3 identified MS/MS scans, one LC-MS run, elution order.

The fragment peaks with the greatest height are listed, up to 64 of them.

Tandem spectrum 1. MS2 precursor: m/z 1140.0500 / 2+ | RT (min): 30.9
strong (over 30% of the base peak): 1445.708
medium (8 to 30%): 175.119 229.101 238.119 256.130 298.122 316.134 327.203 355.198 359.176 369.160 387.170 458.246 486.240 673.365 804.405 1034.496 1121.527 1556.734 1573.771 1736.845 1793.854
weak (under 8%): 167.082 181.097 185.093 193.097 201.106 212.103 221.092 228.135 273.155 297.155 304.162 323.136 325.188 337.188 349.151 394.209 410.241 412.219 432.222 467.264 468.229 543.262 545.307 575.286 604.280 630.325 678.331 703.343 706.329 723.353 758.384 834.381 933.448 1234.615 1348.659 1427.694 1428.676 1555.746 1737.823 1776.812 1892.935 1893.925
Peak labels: PS-H2O internal = 167.082; y1 = 175.119; PS internal = 185.093; GY-CO internal = 193.097; a2 = 201.106; PN internal = 212.103; GY internal = 221.092; NL internal = 228.135; b2 = 229.101; PSA-H2O internal = 238.119; PSA internal = 256.130; b3-H2O = 298.122; y2 = 304.162; b3 = 316.134; PNL internal = 325.188; GYQ internal = 349.151; PSAV internal = 355.198; a4 = 359.176; b4-H2O = 369.160; b4 = 387.170; PNLS internal = 412.219; y3 = 432.222; a5 = 458.246; b5-H2O = 468.229; b5 = 486.240; b6 = 543.262; y4 = 545.307; PSAVGY internal = 575.286; y6 = 673.365; a7 = 678.331; b7 = 706.329; y13^2+ = 723.353; y7 = 804.405; b8 = 834.381; y8 = 933.448; y9 = 1034.496; y10 = 1121.527; y11 = 1234.615; y12 = 1348.659; y13-H2O = 1427.694; y13-NH3 = 1428.676; y13 = 1445.708; y14-H2O = 1555.746; y14-NH3 = 1556.734; y14 = 1573.771; y15 = 1736.845; y16-NH3 = 1776.812; y16 = 1793.854; y17 = 1892.935; y17 M+1 = 1893.925
Proposed sequence: MPSAVGYQPNLSTEMGALQER (prob. 99%)
Mods: none
Monoisotopic mass: 2278.0722 Da
Mass error: +5.8 ppm
Backbone bonds with an ion: 18 of 20
Residues whose order the peaks leave open: M1-P2, G16-A17

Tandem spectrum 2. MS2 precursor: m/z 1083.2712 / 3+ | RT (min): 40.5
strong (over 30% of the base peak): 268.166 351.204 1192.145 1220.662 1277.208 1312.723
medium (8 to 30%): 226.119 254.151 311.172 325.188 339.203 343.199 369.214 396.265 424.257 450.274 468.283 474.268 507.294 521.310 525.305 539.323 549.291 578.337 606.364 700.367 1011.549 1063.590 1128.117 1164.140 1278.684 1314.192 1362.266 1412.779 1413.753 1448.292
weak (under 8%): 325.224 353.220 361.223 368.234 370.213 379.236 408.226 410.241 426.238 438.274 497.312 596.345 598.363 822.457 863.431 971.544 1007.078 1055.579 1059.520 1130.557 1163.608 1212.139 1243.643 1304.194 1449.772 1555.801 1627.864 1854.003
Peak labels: b3 = 254.151; PVA internal = 268.166; a4 = 325.224; ATVA internal = 343.199; b4 = 353.220; PVAT internal = 369.214; NAAL internal = 370.213; a5 = 396.265; b5 = 424.257; PVATV internal = 468.283; y4 = 474.268; a6 = 497.312; b6-H2O = 507.294; b6 = 525.305; PVATVA internal = 539.323; b7-H2O = 606.364; y6 = 700.367; y15^2+ = 822.457; y7 = 863.431; y9-NH3 = 1059.520; y20^2+ = 1063.590; y21^2+ = 1128.117; y10-NH3 = 1130.557; y23^2+ = 1192.145; y24-NH3^2+ = 1212.139; y24^2+ = 1220.662; y11-NH3 = 1243.643; y25^2+ = 1277.208; y26-NH3^2+ = 1304.194; y26^2+ = 1312.723; y27^2+ = 1362.266; y28^2+ = 1412.779; y29^2+ = 1448.292
Proposed sequence: GVPVATVAIGGAENAALLAAQILAGRYPEVAER (prob. 90%)
Mods: none
Monoisotopic mass: 3246.7725 Da
Mass error: +5.9 ppm
Backbone bonds with an ion: 14 of 32
Residues whose order the peaks leave open: G1-P3, G11-A12, N14-L18, A19-R26, P28-E29, V30-R33

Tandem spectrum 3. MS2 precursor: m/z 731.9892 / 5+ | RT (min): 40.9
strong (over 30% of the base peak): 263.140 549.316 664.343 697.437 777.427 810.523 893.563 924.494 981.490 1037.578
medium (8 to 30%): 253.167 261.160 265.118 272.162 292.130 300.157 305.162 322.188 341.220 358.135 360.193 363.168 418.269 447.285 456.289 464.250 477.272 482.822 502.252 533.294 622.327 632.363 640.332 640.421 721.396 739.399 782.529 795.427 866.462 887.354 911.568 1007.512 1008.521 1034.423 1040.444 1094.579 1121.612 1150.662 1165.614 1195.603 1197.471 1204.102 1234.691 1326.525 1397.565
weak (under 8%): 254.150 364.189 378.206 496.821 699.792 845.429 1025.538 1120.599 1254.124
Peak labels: b2-NH3 = 253.167; GLT-H2O internal = 254.150; LF internal = 261.160; GLT internal = 272.162; VAE internal = 300.157; y2-NH3 = 305.162; y2 = 322.188; NQD internal = 358.135; b9-H2O^2+ = 447.285; b9^2+ = 456.289; b10-H2O^2+ = 496.821; y4 = 549.316; b6 = 640.421; y5 = 664.343; b7 = 697.437; y6 = 777.427; a8 = 782.529; y13-NH3^2+ = 795.427; b8 = 810.523; b9-H2O = 893.563; b9 = 911.568; y7 = 924.494; y16-H2O^2+ = 981.490; b18^2+ = 1025.538; y8 = 1037.578; y9 = 1150.662; b21^2+ = 1204.102
Proposed sequence: LRVGLTGLTVAEYFRDEENQDVLLFIDNIFR (prob. 90%)
Mods: none
Monoisotopic mass: 3654.9046 Da
Mass error: +1.4 ppm
Backbone bonds with an ion: 13 of 30
Residues whose order the peaks leave open: L1-T6, V10-E18, N19-D21, N28-I29, F30-R31

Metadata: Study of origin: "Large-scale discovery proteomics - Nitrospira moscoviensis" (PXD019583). Organism(s): Nitrospira moscoviensis. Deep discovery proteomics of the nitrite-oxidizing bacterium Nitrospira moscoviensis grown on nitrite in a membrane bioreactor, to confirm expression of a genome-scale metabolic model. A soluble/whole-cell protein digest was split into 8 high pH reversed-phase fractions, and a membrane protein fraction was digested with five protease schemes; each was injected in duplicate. Sample details: strain: M-1; genome: NZ_CP011801.1; material: cells; medium: NOB mineral salts medium with nitrite; setting: membrane bioreactor, steady state; extract: membrane protein fraction (DDM solubilised). Enzymatic digestion was performed using trypsin. The mass spectrometer was Q Exactive.